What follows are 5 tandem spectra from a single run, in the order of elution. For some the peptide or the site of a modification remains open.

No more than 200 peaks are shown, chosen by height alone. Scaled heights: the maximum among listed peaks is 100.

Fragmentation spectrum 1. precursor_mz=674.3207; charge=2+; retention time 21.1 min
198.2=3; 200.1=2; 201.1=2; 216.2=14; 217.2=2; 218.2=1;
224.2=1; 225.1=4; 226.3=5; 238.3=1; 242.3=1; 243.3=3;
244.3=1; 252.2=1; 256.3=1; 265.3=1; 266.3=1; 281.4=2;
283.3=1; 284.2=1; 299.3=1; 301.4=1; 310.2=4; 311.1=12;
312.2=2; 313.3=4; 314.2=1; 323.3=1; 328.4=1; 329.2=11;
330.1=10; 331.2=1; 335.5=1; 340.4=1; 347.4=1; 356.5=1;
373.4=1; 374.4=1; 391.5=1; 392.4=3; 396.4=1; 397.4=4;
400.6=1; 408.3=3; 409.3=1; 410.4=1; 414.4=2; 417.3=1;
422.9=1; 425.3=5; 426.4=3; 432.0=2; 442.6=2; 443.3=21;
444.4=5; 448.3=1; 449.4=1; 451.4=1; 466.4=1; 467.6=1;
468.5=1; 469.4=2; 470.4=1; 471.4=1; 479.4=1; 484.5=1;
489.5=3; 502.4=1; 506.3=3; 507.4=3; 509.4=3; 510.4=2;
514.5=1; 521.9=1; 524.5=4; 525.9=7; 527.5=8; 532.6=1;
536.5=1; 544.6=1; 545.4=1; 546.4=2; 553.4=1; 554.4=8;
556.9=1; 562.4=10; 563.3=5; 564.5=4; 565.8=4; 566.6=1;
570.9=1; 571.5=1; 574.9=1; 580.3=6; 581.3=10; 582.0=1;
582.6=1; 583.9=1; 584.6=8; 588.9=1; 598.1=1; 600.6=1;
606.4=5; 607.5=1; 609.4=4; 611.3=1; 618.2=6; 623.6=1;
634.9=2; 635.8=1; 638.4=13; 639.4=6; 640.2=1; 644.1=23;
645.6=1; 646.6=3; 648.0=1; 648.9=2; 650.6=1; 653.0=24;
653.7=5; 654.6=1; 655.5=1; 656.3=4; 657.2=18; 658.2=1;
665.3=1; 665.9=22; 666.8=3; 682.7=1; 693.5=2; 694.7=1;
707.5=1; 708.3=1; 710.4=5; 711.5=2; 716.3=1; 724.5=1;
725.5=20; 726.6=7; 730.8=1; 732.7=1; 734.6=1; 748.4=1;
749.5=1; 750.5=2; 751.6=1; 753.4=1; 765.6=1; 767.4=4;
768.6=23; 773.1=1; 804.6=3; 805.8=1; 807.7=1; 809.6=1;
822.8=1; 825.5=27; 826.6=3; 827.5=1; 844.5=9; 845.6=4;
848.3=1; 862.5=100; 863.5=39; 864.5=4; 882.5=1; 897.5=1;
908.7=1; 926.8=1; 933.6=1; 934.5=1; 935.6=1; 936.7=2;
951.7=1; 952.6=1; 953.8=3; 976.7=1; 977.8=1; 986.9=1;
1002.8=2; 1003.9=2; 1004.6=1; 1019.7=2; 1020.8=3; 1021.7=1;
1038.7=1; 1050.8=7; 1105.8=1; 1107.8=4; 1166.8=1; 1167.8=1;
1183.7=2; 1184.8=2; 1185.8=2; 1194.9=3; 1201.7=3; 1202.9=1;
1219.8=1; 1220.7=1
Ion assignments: y2+ +YK = 310.2; y3+ +S = 397.4; y5+ +PS = 581.3; y6+ +G = 638.4; y7+ +S = 725.5; y8+ +H = 862.5; b6+ = 710.4; b7+ +G = 767.4; b11+ = 1201.7; y8-H2O+ = 844.5; b3-NH3+ = 313.3; b4-NH3+ = 469.4; b5-NH3+ = 606.4; b4-NH3+ isotope = 470.4; b5-NH3+ isotope = 607.5; y6+ isotope = 639.4; b6+ isotope = 711.5; y7+ isotope = 726.6; y8-H2O+ isotope = 845.6; y8+ isotope = 863.5; b11+ isotope = 1202.9
Peptide: [Carbamyl]-ASQRHSGPSSYK 0.85
Chemical formula: C55H86N20O20
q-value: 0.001
Protein's organism: Mus musculus

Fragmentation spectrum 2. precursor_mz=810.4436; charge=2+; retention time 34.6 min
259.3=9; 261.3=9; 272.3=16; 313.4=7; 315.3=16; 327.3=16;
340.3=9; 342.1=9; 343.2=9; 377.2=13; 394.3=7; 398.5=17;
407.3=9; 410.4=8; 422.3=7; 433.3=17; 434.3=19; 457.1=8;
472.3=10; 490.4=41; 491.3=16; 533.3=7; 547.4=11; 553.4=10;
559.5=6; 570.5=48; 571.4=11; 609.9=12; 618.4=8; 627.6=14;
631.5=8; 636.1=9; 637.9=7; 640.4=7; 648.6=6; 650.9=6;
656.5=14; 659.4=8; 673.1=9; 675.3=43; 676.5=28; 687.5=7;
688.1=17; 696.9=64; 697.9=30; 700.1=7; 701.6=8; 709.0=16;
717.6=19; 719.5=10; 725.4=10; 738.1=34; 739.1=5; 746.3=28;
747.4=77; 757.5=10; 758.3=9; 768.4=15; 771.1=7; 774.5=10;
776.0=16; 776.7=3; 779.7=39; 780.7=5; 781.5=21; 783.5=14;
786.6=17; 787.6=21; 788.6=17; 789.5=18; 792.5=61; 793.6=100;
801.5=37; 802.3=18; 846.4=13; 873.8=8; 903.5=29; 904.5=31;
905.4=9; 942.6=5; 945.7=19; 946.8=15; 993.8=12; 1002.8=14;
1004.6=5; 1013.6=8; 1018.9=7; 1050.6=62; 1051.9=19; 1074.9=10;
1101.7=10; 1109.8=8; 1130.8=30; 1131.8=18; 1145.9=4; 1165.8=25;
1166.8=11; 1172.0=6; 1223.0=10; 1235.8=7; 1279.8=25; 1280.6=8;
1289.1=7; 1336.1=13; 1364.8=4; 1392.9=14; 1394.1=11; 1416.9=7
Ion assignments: none
Peptide: unassigned

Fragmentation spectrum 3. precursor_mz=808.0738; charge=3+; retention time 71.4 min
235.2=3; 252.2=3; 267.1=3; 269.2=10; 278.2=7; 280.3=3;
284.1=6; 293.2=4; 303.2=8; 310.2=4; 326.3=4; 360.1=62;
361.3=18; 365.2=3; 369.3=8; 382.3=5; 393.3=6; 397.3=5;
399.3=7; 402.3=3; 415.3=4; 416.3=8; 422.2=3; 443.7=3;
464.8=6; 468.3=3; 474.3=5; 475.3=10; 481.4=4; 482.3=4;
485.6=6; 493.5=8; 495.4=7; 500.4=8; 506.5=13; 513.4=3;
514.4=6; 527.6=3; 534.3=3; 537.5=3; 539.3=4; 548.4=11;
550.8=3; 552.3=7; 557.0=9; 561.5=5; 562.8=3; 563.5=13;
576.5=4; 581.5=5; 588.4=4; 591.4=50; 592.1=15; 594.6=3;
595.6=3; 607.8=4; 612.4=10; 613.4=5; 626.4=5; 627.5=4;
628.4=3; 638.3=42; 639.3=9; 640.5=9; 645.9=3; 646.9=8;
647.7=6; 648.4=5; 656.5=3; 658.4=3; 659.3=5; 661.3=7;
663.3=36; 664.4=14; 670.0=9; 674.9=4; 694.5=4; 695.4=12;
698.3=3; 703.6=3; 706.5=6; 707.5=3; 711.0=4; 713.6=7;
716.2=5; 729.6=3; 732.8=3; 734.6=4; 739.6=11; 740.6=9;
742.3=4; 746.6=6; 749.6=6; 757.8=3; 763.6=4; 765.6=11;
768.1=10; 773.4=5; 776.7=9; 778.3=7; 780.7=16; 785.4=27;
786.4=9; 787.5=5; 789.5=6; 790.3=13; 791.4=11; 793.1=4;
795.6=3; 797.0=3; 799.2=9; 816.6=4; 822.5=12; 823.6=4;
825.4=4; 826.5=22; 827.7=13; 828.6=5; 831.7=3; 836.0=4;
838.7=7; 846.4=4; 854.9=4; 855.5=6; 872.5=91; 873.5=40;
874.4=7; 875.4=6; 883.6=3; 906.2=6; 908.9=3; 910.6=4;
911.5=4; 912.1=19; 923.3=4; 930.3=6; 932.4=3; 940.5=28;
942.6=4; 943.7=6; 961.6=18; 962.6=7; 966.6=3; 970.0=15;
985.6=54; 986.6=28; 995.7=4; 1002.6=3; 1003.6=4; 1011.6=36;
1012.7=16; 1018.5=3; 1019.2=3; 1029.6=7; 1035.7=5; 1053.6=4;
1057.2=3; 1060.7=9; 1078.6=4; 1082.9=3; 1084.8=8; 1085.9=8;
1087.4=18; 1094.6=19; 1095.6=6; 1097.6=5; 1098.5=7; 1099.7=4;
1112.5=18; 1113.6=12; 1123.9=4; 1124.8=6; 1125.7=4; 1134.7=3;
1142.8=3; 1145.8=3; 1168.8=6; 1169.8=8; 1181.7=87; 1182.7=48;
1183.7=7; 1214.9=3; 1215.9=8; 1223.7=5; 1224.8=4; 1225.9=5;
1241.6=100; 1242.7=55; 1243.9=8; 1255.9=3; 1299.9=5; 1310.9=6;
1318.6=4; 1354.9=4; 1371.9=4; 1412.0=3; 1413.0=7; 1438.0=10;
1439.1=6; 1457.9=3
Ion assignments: y2+ +K[Carbamidomethyl]R = 360.1; y3+ +D = 475.3; y4+ +Y = 638.3; y5+ +F = 785.4; y6+ +S = 872.5; y7+ +I = 985.6; y7++ = 493.5; y9+ +PV = 1181.7; y9++ = 591.4; y13++ = 799.2; b3+ +RLE = 399.3; b4+ +T = 500.4; b5+ +Y = 663.3; b6+ +Y = 826.5; b7+ +N = 940.5; b8+ +A = 1011.6; b8++ = 506.5; b9+ +T = 1112.5; b9++ = 557.0; b10+ +E = 1241.6; b11++ +P = 670.0; y10-H2O++ = 646.9; b9-H2O+ = 1094.6; b10-H2O++ = 612.4; y2+ isotope = 361.3; y4+ isotope = 639.3; b5+ isotope = 664.4; y5+ isotope = 786.4; b6+ isotope = 827.7; y6+ isotope = 873.5; y7+ isotope = 986.6; b9+ isotope = 1113.6; y9+ isotope = 1182.7; b10+ isotope = 1242.7
Peptide: RLETYYNATEPVISFYDK[Carbamidomethyl]R 0.60 / RLETYYNATEPVISFYD[Carbamidomethyl]KR 0.30
Same sequence; the site is what is uncertain.
Protein's organism: Mus musculus

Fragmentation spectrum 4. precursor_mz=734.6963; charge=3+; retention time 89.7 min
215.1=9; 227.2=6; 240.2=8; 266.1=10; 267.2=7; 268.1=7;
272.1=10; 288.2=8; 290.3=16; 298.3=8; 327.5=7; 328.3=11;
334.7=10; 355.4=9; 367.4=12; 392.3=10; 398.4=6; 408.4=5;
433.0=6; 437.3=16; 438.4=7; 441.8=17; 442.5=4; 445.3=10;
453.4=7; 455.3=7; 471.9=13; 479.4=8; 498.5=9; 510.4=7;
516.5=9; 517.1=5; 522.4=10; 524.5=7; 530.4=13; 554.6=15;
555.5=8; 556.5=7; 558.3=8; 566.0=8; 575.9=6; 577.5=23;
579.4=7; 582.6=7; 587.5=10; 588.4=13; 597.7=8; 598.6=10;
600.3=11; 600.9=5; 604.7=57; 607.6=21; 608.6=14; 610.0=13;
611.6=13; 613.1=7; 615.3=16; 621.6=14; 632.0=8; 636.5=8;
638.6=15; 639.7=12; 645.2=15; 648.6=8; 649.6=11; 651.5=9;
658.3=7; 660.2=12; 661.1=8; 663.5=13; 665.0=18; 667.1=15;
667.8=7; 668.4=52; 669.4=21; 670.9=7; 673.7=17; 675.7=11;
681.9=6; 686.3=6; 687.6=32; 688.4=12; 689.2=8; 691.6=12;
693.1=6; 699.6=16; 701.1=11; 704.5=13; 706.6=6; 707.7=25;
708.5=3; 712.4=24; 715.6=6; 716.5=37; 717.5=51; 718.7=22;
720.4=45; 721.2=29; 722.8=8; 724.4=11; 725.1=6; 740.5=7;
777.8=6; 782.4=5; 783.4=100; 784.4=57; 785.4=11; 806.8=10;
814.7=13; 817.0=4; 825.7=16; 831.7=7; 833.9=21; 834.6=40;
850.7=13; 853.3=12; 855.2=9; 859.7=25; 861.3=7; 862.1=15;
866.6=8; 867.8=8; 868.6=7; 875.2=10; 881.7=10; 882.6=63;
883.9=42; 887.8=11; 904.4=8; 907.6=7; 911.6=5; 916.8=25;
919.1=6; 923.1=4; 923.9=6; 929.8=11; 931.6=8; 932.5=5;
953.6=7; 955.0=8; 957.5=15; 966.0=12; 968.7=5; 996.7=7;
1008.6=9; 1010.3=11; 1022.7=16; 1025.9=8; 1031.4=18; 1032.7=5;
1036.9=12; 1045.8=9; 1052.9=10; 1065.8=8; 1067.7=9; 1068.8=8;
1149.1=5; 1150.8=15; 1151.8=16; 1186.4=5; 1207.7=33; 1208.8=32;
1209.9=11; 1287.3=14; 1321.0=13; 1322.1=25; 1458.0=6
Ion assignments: y2+ +IR = 288.2; y4+ +EH = 554.6; y5+ +G = 611.6; y6+ +G = 668.4; y7+ +D = 783.4; y8+ +V = 882.6; y9++ +L = 498.5; y13++ = 701.1; y16++ +VHE = 883.9; y18+++ +FF = 687.6; b2+ +[Carbamyl]-VF = 290.3; b3+ +F = 437.3; b5+ +VH = 673.7; b7+ +EG = 859.7; b8+ +Y = 1022.7; b9+ +Q = 1150.8; b9++ = 575.9; b10+ +G = 1207.7; b10++ = 604.7; y3-NH3+ = 408.4; y6-NH3+ = 651.5; y6+ isotope = 669.4; y7+ isotope = 784.4
Peptide: [Carbamyl]-VFFVHEGYQGLVDGGEHIR 0.85
Chemical formula: C100H144N28O29
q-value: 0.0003
Protein's organism: Mus musculus

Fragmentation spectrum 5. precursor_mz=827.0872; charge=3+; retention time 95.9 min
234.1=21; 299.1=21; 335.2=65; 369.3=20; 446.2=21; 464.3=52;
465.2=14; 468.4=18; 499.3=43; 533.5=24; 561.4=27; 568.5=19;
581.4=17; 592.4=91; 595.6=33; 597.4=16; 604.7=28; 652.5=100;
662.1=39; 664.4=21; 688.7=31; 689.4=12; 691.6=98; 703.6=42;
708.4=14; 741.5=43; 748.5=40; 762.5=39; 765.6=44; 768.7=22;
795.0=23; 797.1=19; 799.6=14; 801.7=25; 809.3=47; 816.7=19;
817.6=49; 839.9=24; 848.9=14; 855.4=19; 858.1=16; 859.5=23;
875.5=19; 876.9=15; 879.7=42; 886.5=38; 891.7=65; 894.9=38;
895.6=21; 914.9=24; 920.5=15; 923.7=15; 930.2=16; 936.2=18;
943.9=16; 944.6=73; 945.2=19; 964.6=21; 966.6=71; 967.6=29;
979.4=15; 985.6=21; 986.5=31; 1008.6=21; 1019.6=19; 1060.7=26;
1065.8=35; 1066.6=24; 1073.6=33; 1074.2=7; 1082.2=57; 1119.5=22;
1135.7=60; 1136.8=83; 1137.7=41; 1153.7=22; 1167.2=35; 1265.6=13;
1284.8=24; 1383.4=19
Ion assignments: y4+ = 464.3; y5+ +M = 595.6; y6+ +G = 652.5; y7+ +L = 765.6; y8+ +N = 879.7; y9+ +S = 966.6; y12++ +FTI = 664.4; b2+ +[Carbamidomethyl]-LQ = 299.1; b4+ +PH = 533.5; b6+ +EF = 809.3; b15++ = 858.1; b16++ +L = 914.9; b18++ +GM = 1008.6; b19++ +F = 1082.2; b21++ +GI = 1167.2; b7-NH3+ = 920.5; y4+ isotope = 465.2; y9+ isotope = 967.6
Peptide: [Carbamidomethyl]-LQPHEFQGGTFTISNLGMFGIK 0.40 / LQPH[Carbamidomethyl]EFQGGTFTISNLGMFGIK 0.20 / LQPHE[Carbamidomethyl]FQGGTFTISNLGMFGIK 0.10
Same sequence; the site is what is uncertain.

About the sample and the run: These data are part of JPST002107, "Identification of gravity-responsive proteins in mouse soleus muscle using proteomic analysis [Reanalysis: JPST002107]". The biological source of the sample is Mus musculus. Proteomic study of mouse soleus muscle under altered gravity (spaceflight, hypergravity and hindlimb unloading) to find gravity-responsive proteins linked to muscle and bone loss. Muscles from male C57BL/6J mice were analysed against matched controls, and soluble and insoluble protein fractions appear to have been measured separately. Sample conditions: strain: C57BL/6J; material: soleus muscle; treatment: spaceflight. Digestion: trypsin. Instrument = LTQ Orbitrap Elite. The fragment scans are low resolution (about ±0.5 m/z).